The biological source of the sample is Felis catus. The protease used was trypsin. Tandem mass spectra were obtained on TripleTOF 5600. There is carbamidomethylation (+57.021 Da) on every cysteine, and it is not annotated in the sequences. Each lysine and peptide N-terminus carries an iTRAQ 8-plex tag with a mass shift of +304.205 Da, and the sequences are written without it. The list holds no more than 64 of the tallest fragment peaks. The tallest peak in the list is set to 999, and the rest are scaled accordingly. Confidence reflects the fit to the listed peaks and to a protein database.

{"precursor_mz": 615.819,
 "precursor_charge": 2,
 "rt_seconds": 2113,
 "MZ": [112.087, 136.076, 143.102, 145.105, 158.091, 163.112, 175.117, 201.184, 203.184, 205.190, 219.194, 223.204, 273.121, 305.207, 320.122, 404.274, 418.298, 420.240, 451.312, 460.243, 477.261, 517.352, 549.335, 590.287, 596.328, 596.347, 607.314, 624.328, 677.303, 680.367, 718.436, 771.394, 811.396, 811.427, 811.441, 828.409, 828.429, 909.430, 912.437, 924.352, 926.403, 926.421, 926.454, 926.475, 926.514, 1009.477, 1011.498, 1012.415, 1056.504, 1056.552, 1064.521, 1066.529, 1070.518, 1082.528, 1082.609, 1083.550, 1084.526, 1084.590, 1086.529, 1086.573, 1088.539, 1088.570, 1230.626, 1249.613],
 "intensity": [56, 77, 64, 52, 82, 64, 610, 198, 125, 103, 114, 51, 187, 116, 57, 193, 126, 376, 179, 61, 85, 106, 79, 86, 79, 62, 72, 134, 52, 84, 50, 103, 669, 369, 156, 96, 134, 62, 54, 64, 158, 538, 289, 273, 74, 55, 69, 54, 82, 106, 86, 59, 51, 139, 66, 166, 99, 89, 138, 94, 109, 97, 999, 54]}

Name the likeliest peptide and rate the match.
- DGFFGLDR | 0.99

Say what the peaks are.
112.087 [R-NH3 immonium], 158.091 [y1-NH3], 175.117 [y1], 273.121 [y2-NH3], 305.207 [tag ion], 420.240 [b1], 460.243 [y4], 477.261 [b2], 590.287 [y5-NH3], 596.328 [a3], 607.314 [y5], 624.328 [b3], 771.394 [b4], 811.396 [y7], 828.409 [b5], 1056.504 [b7], 1230.626 [precursor]

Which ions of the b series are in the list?
b1, b2, b3, b4, b5 and b7.

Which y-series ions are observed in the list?
y1, y4, y5 and y7.